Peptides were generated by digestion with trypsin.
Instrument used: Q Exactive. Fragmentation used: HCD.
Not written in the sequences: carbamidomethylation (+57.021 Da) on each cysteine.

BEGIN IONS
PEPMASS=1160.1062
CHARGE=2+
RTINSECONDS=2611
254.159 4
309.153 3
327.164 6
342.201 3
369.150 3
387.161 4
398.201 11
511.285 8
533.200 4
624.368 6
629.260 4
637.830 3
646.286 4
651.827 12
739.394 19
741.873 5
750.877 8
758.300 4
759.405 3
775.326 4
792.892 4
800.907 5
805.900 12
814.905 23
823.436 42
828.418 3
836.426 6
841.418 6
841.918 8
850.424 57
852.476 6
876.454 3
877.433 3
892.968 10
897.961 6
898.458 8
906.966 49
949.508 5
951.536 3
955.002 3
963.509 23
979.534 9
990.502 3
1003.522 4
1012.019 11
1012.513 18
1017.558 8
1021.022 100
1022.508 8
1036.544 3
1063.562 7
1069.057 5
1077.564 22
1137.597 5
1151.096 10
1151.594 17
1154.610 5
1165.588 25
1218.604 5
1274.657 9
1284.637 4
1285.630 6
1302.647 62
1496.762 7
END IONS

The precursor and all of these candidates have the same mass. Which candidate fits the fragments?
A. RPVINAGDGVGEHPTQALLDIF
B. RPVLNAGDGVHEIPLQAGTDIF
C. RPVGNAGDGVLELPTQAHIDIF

A
A count of matched b and y ions gives 17 for A, 7 for B and 9 for C.

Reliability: firm, 99%
Annotated peaks:
* 1021.022 = b20^2
* 1302.647 = b13
* 850.424 = b17^2
* 906.966 = b18^2
* 823.436 = b8
* 1165.588 = b12
* 963.509 = b19^2
* 814.905 = b16^2
* 1077.564 = b21^2
* 1012.513 = b20-NH3^2
* 1151.594 = parent-NH3^2
* 805.900 = b16-H2O^2
* 651.827 = b13^2
* 1012.019 = b20-H2O^2
* 398.201 = PTQA internal
* 1151.096 = parent-H2O^2
* 1274.657 = a13
* 979.534 = b10
* 841.918 = b17-NH3^2
* 511.285 = PTQAL internal
* 898.458 = b18-NH3^2
* 750.877 = b15^2
* 1017.558 = y9
* 1496.762 = y14
* 624.368 = PTQALL internal
* 841.418 = b17-H2O^2
* 1285.630 = b13-NH3
* 897.961 = b18-H2O^2
* 327.164 = PTQ internal
* 1137.597 = y10-NH3
* 741.873 = b15-H2O^2
* 1154.610 = y10
* 1069.057 = b21-NH3^2
* 1284.637 = b13-H2O
* 254.159 = b2
* 309.153 = PTQ-H2O internal
* 955.002 = b19-NH3^2
* 1036.544 = b11
* 342.201 = LLD internal
* 951.536 = a10